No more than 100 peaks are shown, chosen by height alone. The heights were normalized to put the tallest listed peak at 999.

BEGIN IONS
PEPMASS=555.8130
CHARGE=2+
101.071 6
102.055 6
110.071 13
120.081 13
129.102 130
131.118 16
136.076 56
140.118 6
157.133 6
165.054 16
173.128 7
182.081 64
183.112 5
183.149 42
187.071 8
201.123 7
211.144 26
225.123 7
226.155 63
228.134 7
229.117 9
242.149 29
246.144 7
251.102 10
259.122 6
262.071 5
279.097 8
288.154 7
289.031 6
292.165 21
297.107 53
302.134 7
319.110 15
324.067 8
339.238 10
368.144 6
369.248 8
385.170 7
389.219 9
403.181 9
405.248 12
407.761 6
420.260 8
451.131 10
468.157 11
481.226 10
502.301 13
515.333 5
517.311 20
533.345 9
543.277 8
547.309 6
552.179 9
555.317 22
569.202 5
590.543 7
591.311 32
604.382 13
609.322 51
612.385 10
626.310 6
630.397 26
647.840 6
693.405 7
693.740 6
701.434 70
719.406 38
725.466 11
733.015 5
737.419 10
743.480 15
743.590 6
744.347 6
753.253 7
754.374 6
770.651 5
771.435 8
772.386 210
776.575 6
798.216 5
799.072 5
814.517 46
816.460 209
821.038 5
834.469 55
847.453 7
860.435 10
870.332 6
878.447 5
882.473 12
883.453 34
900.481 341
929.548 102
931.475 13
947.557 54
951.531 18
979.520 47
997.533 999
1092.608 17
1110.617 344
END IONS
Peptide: LPKYKLADY
How sure: 99%
Calculated monoisotopic mass: 1109.6121 Da
Mass error: -0.6 ppm
Bonds covered: 8 of 8
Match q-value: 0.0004
Source protein: GRB10-interacting GYF protein 2 (GIGYF2, Q6Y7W6)
Measured neutral mass: 1109.611 Da
Peak annotations: 182.081 = y1+, 297.107 = y2+, 368.144 = y3+, 481.226 = y4+, 609.322 = y5+, 772.386 = y6+, 900.481 = y7+, 997.533 = y8+, 211.144 = b2+, 339.238 = b3+, 502.301 = b4+, 630.397 = b5+, 743.480 = b6+, 814.517 = b7+, 407.761 = b7++, 929.548 = b8+, 279.097 = y2-H2O+, 591.311 = y5-H2O+, 754.374 = y6-H2O+, 882.473 = y7-H2O+, 883.453 = y7-NH3+, 979.520 = y8-H2O+, 612.385 = b5-H2O+, 725.466 = b6-H2O+, 183.149 = a2+, 1110.617 = p+, 187.071 = int(AD), 226.155 = int(PK), 292.165 = int(KY), 389.219 = int(PKY), 405.248 = int(YKL), 420.260 = int(KYK), 517.311 = int(PKYK), 533.345 = int(KYKL), 701.434 = int(PKYKLA), 136.076 = immonium Y

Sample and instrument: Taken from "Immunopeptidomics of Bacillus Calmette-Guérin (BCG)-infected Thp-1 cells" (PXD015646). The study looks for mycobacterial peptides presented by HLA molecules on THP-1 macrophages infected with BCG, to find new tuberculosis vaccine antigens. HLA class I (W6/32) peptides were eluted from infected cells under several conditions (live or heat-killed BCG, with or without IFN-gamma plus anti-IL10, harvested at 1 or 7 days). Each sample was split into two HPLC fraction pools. Experimental condition: organism: Homo sapiens infected with Mycobacterium bovis BCG; strain: THP-1; material: macrophage-like cells (PMA-differentiated); treatment: infection with BCG-GFP; extract: HLA class I-bound peptides (W6/32 immunoprecipitation); fraction: pooled odd HPLC fractions. No protease was used to prepare these peptides. The mass spectrometer used for acquisition was Orbitrap Fusion Lumos.